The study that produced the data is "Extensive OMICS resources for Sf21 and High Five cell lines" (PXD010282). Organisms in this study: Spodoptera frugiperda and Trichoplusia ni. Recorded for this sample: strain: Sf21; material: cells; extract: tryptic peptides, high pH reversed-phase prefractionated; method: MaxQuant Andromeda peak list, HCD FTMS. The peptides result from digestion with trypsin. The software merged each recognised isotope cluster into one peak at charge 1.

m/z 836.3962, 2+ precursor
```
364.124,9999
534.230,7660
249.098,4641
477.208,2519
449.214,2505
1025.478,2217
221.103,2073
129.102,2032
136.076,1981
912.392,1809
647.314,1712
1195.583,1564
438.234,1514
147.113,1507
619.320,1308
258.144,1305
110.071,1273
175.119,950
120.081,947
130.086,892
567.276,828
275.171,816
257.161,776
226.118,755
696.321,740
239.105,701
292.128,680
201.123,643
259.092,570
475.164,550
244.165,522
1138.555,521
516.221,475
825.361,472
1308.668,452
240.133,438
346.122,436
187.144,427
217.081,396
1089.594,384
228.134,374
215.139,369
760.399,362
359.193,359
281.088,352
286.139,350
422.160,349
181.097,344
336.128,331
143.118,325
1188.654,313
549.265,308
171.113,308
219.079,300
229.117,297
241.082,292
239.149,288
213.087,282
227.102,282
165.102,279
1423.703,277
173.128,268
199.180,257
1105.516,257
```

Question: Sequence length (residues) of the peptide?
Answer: Residues: 14.

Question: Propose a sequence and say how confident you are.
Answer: (pyro)-QHDLGILSEEEYQK (prob. 99%)

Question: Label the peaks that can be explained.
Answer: {"y(1)": 147.113, "y(2)": 275.171, "y(3)": 438.234, "y(4)": 567.276, "y(5)": 696.321, "y(6)": 825.361, "y(7)": 912.392, "y(8)": 1025.478, "y(9)": 1138.555, "y(10)": 1195.583, "y(11)": 1308.668, "y(12)": 1423.703, "b(2)": 249.098, "b(3)": 364.124, "b(4)": 477.208, "b(5)": 534.230, "b(6)": 647.314, "b(7)": 760.399, "b(10)": 1105.516, "y(1)-18": 129.102, "y(1)-17": 130.086, "y(2)-18": 257.161, "y(2)-17": 258.144, "y(4)-18": 549.265, "b(5)-18": 516.221, "a(2)": 221.103, "a(3)": 336.128, "a(4)": 449.214, "a(6)": 619.320, "internal LG-28": 143.118, "internal LG": 171.113, "internal LS-28": 173.128, "internal LS": 201.123, "internal SE": 217.081, "internal DL": 229.117, "internal EE-18": 241.082, "internal EE": 259.092, "internal DLG": 286.139, "internal YQ": 292.128, "internal SEE": 346.122, "internal SEEE": 475.164, "imm. H": 110.071, "imm. Y": 136.076}

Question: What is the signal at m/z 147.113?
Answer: The peak at m/z 147.113 is assigned to y(1), which represents the last residue (K), charge 1+.

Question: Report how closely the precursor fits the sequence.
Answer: The deviation from the calculated m/z of 836.3967 is -0.6 ppm.